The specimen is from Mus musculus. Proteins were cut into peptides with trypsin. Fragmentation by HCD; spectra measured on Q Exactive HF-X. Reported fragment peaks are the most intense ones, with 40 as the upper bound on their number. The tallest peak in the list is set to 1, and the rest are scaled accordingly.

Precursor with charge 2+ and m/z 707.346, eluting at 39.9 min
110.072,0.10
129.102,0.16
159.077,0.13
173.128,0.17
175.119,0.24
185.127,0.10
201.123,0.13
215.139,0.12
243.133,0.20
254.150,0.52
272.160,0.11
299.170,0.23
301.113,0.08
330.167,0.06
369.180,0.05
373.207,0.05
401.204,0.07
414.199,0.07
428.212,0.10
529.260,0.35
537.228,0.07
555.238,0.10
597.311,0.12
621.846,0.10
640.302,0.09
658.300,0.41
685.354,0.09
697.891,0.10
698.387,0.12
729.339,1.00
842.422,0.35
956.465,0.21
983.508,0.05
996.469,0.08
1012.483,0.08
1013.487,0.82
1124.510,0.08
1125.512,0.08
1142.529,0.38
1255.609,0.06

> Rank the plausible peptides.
{"ASLEGNLAETENR[Label:13C(6)15N(4)]": "high, 99%"}

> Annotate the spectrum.
b_2 at 159.077, internal-SL-28 at 173.128, y_1 at 185.127, internal-SL at 201.123, internal-LE-28 at 215.139, internal-LE at 243.133, b_3-18 at 254.150, b_3 at 272.160, y_2 at 299.170, internal-EGN at 301.113, internal-SLE at 330.167, a_4 at 373.207, b_4 at 401.204, internal-LEGN at 414.199, y_3 at 428.212, y_4 at 529.260, b_6-17 at 555.238, y_5 at 658.300, b_7 at 685.354, y_6 at 729.339, y_7 at 842.422, y_8 at 956.465, y_9-17 at 996.469, y_9 at 1013.487, y_10-18 at 1124.510, y_10-17 at 1125.512, y_10 at 1142.529, y_11 at 1255.609

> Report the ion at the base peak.
m/z 729.339 is y_6: the last 6 residues (AETENR), charge 1+.